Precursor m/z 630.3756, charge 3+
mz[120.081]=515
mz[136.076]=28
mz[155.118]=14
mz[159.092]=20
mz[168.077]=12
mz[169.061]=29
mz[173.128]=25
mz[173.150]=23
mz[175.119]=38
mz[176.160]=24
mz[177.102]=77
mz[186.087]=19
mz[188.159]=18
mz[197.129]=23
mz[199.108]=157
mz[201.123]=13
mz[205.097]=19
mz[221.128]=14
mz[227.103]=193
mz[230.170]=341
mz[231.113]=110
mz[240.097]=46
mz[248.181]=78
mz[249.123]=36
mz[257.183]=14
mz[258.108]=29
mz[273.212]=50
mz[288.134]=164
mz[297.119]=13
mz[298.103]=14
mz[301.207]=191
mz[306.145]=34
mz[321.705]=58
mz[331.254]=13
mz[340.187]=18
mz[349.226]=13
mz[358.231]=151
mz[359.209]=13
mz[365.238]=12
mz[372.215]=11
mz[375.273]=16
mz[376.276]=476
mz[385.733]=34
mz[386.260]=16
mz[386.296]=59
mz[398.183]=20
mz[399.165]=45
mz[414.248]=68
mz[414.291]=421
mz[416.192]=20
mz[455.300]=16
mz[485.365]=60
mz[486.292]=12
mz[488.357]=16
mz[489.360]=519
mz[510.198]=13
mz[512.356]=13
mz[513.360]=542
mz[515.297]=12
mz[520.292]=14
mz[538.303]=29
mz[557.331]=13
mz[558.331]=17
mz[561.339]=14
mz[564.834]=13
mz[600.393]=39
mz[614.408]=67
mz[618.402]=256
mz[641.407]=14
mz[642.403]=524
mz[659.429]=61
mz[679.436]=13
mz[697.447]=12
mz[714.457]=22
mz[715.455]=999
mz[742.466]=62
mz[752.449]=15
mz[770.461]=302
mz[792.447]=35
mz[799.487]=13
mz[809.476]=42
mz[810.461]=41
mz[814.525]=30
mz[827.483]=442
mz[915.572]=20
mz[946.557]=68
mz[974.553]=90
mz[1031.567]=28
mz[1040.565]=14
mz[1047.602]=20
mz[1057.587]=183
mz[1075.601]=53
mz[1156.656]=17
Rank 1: [+229.1629]-ALVEQGFTVPEIK[+229.1629] (prob. 99%)
Monoisotopic mass: 1888.1075 Da
Share of listed intensity explained: 88%
Source protein: Apolipoprotein B-100 (APOB, P04114)
Protein positions: 2579-2591
Order not fixed by the main ion series: none
Fragment matches:
376.276: y1
489.360: y2
618.402: y3
715.455: y4
358.231: y4(2+)
814.525: y5
915.572: y6
301.207: b1
414.291: b2
513.360: b3
642.403: b4
770.461: b5
827.483: b6
974.553: b7
1075.601: b8
600.393: y3-H2O
697.447: y4-H2O
349.226: y4-H2O(2+)
752.449: b5-H2O
809.476: b6-H2O
810.461: b6-NH3
1057.587: b8-H2O
1156.656: b9-H2O
273.212: a1
386.296: a2
485.365: a3
614.408: a4
742.466: a5
799.487: a6
946.557: a7
1047.602: a8
173.128: internal TV-CO
177.102: internal GF-CO
186.087: internal QG
197.129: internal VP
199.108: internal PE-CO
201.123: internal TV
205.097: internal GF
221.128: internal FT-CO
227.103: internal PE
231.113: internal FT-H2O
240.097: internal EQ-H2O
249.123: internal FT
258.108: internal EQ
288.134: internal GFT-H2O
306.145: internal GFT
340.187: internal PEI
120.081: imm(F)
230.170: intact tag

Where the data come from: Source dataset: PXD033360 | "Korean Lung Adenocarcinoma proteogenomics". The sample comes from Homo sapiens. Sample conditions: material: lung tissue; clinical group: never-smoker lung adenocarcinoma without EGFR or ALK alteration; extract: tryptic peptides, high-pH reversed-phase fraction, global proteome; fraction: 5. Digestion of the proteins employed trypsin. Which instrument and fragmentation? Q Exactive and HCD.